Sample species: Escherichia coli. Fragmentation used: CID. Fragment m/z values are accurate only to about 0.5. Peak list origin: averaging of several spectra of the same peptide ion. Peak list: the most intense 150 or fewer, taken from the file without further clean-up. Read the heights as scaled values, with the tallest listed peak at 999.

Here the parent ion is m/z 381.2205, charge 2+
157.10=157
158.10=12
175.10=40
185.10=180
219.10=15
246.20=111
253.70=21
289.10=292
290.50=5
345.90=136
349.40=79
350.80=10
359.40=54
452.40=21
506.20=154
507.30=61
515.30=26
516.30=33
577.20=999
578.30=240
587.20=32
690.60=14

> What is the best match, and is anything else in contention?
ALAM[Oxidation]IAR
Est. probability: 99%
Also possible: n/a

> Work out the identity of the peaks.
157.10  a2 or y1-H2O
175.10  y1
185.10  b2
246.20  y2
253.70  y4++
289.10  y5++
345.90  y6++
359.40  y3
506.20  y4
507.30  y4 13C
516.30  b5
577.20  y5
578.30  y5 13C
587.20  b6

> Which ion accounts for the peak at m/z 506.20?
At m/z 506.20 the ion is y4, which denotes the last 4 residues (MIAR), charge 1+.